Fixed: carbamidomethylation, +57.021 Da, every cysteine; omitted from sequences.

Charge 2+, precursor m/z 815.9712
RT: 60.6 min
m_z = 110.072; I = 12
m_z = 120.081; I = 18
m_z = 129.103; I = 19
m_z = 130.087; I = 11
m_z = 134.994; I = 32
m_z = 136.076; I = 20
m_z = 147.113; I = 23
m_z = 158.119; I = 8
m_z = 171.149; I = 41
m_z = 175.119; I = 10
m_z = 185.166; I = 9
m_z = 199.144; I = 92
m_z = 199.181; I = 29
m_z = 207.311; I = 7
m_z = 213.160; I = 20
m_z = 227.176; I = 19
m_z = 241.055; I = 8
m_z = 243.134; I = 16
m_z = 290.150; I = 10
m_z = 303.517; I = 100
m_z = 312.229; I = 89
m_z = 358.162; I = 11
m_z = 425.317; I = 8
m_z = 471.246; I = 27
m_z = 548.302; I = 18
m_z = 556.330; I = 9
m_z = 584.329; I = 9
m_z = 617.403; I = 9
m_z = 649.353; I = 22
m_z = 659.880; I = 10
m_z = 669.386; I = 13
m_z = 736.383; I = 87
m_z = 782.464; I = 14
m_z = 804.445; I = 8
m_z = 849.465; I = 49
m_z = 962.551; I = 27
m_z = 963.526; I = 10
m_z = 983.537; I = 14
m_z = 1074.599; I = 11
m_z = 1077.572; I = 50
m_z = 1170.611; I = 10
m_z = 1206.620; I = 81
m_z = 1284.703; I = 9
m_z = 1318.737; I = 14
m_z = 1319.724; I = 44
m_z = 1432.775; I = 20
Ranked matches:
#1 VVLIEDLISTGGSSLK 99%
Chemical formula: C72H127N17O25
Theoretical neutral mass: 1629.9189 Da
Precursor error: +5.5 ppm
Share of listed intensity explained: 72%
Bonds covered: 11 of 15
Peak labels: 199.144 [b(2)], 312.229 [b(3)], 736.383 [y(8)], 1206.620 [y(12)], 1077.572 [y(11)], 849.465 [y(9)], 1319.724 [y(13)], 171.149 [a(2)], 199.181 [internal LI-CO], 962.551 [y(10)], 471.246 [internal LIED], 147.113 [y(1)], 649.353 [y(7)], 1432.775 [y(14)], 213.160 [internal VL], 227.176 [internal LI], 129.103 [y(1)-H2O], 548.302 [y(6)], 243.134 [internal IE], 782.464 [b(7)], 669.386 [b(6)], 130.087 [y(1)-NH3], 358.162 [internal IED], 1284.703 [b(13)], 185.166 [internal VL-CO], 425.317 [b(4)]

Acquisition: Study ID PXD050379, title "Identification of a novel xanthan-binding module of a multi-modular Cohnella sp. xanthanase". Source species: Cohnella sp. The protease here was trypsin. Fragmentation: HCD; instrument: Q Exactive HF.